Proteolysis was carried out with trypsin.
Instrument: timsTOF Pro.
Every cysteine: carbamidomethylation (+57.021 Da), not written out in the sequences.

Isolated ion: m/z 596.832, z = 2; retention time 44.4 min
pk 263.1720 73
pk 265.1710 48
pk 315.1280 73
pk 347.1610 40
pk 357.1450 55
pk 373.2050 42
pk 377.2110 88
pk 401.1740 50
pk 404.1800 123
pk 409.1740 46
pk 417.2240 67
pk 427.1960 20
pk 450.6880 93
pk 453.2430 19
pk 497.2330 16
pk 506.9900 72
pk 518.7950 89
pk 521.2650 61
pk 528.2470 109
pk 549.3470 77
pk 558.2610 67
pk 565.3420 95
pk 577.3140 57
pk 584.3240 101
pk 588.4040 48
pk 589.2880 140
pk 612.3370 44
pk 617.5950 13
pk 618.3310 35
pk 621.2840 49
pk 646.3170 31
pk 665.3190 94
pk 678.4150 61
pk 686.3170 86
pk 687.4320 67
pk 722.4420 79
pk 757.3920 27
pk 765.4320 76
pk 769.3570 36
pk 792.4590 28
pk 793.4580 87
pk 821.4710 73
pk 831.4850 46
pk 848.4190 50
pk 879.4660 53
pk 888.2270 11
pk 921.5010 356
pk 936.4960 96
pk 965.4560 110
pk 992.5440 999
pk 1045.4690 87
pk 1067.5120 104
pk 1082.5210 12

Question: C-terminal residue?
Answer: It is lysine (K).

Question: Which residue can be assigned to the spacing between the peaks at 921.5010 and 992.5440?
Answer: The match is alanine (A): gap 71.0430, residue mass 71.0371.

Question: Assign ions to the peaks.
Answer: y6 = 678.4150, y7 = 792.4590, y8 = 921.5010, y9 = 992.5440, b5-H2O = 497.2330, b7-H2O = 757.3920, int. AEN = 315.1280

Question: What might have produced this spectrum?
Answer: SIAENLFSIAK
How sure: 0.99
Also possible: none

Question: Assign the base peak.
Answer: Peak m/z 992.5440 -> y9: the last 9 residues (AENLFSIAK), charge 1+.

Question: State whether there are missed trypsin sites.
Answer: Count: 0.

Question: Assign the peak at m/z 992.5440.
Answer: m/z 992.5440 corresponds to y9, i.e. the last 9 residues (AENLFSIAK), charge 1+.